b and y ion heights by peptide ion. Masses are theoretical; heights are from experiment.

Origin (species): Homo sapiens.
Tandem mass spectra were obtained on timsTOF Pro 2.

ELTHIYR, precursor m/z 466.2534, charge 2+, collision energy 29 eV
243.134 = 61 [b2] / 338.182 = 77 [y2] / 451.266 = 54 [y3] / 588.325 = 42 [y4] / 689.373 = 100 [y5] / 757.388 = 28 [b6] / 802.457 = 43 [y6]

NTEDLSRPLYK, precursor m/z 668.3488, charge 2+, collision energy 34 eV
520.313 = 82 [y4] / 676.414 = 60 [y5] / 991.557 = 99 [y8] / 1026.521 = 60 [b9] / 1120.600 = 100 [y9] / 1189.585 = 54 [b10] / 1221.647 = 100 [y10]

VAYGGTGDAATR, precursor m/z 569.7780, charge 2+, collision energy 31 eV
276.167 = 28 [y2] / 391.198 = 2 [b4] / 418.241 = 21 [y4] / 448.219 = 15 [b5] / 533.268 = 30 [y5] / 590.289 = 41 [y6] / 691.337 = 42 [y7] / 721.315 = 18 [b8]
748.358 = 51 [y8] / 805.380 = 100 [y9] / 968.443 = 33 [y10] / 1039.480 = 39 [y11]

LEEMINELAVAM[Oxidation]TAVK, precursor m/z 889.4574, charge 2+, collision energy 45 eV
372.177 = 55 [b3] / 503.217 = 54 [b4] / 565.301 = 38 [y5] / 616.301 = 53 [b5] / 636.339 = 46 [y6] / 730.344 = 13 [b6] / 735.407 = 39 [y7] / 806.444 = 100 [y8]
859.387 = 71 [b7] / 919.528 = 33 [y9] / 972.471 = 39 [b8] / 1048.571 = 35 [y10] / 1162.614 = 40 [y11] / 1275.698 = 23 [y12] / 1406.738 = 29 [y13]

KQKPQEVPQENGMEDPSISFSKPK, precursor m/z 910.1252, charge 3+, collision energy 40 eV
693.393 = 40 [y6] / 739.410 = 100 [b6] / 838.478 = 55 [b7] / 893.509 = 62 [y8] / 945.949 = 67 [y17++] / 990.562 = 68 [y9] / 1105.589 = 42 [y10] / 1172.560 = 14 [y21++]

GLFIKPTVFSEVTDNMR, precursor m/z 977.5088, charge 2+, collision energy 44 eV
306.159 = 7 [y2] / 318.181 = 98 [b3] / 420.202 = 18 [y3] / 431.265 = 98 [b4] / 559.360 = 36 [b5] / 636.277 = 30 [y5] / 656.413 = 53 [b6] / 735.345 = 37 [y6]
757.461 = 31 [b7] / 856.529 = 26 [b8] / 864.388 = 30 [y7] / 951.420 = 23 [y8] / 1003.598 = 31 [b9] / 1090.630 = 6 [b10] / 1098.488 = 34 [y9] / 1197.557 = 24 [y10]
1219.672 = 17 [b11] / 1298.604 = 23 [y11] / 1395.657 = 100 [y12] / 1523.752 = 27 [y13] / 1534.815 = 28 [b14]

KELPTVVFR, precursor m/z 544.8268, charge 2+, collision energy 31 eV
258.145 = 30 [b2] / 371.229 = 73 [b3] / 421.256 = 30 [y3] / 520.324 = 31 [y4] / 621.372 = 39 [y5] / 668.398 = 12 [b6] / 718.425 = 100 [y6] / 831.509 = 43 [y7]
914.535 = 29 [b8] / 960.551 = 34 [y8]

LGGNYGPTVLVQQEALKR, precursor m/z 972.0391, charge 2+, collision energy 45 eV
505.241 = 56 [b5] / 562.262 = 46 [b6] / 616.378 = 46 [y5] / 744.436 = 29 [y6] / 760.362 = 33 [b8] / 859.431 = 27 [b9] / 872.495 = 39 [y7] / 971.563 = 25 [y8]
972.515 = 50 [b10] / 1084.647 = 100 [y9] / 1183.716 = 20 [y10] / 1381.816 = 25 [y12] / 1456.743 = 16 [b14] / 1601.901 = 37 [y14]

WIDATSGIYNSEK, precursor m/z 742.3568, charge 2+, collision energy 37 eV
415.198 = 100 [b3] / 810.399 = 37 [y7] / 897.431 = 69 [y8] / 998.479 = 35 [y9] / 1069.516 = 33 [y10] / 1184.543 = 82 [y11]

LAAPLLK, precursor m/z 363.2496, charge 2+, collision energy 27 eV
260.197 = 62 [y2] / 353.218 = 25 [b4] / 373.281 = 63 [y3] / 466.302 = 61 [b5] / 470.334 = 71 [y4] / 541.371 = 76 [y5] / 612.408 = 100 [y6]

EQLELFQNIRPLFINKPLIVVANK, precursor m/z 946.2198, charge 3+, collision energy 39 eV
500.235 = 49 [b4] / 548.348 = 61 [y10++] / 613.319 = 43 [b5] / 636.341 = 75 [b10++] / 741.409 = 53 [b12++] / 760.388 = 51 [b6] / 783.492 = 100 [y14++] / 853.551 = 88 [y8]
861.543 = 55 [y15++] / 888.446 = 43 [b7] / 992.554 = 49 [b16++] / 1112.670 = 44 [y19++] / 1169.212 = 70 [y20++] / 1233.733 = 41 [y21++] / 1290.275 = 47 [y22++] / 1481.811 = 60 [b12]